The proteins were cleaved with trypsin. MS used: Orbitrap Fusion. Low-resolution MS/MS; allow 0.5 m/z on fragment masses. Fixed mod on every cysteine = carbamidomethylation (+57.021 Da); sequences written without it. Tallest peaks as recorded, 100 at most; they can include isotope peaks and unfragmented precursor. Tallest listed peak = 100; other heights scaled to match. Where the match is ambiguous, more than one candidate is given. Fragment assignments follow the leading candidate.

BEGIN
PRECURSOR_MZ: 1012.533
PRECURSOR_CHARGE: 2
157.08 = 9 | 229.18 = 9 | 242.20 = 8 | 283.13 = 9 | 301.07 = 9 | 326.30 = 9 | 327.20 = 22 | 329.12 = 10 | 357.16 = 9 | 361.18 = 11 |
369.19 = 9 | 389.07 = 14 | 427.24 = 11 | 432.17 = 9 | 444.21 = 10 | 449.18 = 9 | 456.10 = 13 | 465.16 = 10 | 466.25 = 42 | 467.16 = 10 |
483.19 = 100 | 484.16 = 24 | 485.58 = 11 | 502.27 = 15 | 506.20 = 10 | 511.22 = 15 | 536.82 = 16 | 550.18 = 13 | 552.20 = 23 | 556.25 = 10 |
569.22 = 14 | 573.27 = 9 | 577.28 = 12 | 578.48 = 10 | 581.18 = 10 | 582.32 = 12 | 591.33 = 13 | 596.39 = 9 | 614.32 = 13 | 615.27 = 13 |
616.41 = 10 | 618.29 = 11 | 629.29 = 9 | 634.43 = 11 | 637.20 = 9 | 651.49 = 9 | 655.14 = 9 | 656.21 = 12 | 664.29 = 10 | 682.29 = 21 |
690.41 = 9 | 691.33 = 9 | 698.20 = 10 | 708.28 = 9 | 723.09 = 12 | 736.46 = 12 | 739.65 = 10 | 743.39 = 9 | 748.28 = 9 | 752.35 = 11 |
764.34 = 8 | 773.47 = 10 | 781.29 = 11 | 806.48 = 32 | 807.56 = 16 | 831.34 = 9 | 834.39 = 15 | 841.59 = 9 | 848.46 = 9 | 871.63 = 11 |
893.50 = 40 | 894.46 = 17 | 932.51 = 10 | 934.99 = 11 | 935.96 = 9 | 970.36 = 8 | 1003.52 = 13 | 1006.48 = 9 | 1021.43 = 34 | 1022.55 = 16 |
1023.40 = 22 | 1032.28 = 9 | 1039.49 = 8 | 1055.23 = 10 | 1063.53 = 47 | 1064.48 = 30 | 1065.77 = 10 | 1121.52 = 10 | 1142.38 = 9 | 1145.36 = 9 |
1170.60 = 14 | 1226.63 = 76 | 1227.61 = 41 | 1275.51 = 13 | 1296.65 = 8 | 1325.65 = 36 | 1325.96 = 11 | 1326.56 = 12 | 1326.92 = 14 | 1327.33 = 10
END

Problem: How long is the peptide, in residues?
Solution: It contains 19 residues.

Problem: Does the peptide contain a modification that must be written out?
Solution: None.

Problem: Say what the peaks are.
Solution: y4 at 483.19, y5 at 596.39, y7 at 806.48, y8 at 893.50, y9 at 1006.48, y10 at 1063.53, y11 at 1226.63, y12 at 1325.65, y15^2+ at 834.39, b4 at 357.16, y1-18 at 157.08, y4-18 at 465.16, b3-17 at 283.13, b6-17 at 569.22, b7-17 at 682.29, b8-17 at 781.29, a4 at 329.12, a5 at 444.21, precursor-18^2+ at 1003.52, y4 isotope at 484.16, y7 isotope at 807.56, y8 isotope at 894.46, y10 isotope at 1064.48, y11 isotope at 1227.61

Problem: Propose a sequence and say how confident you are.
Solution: GNQGDNIVYGLSPILPPNR
Confidence: 99%
Alternatives: -

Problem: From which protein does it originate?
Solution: Histidine--tRNA ligase (hisS, Q117Y8), residues 60 to 78.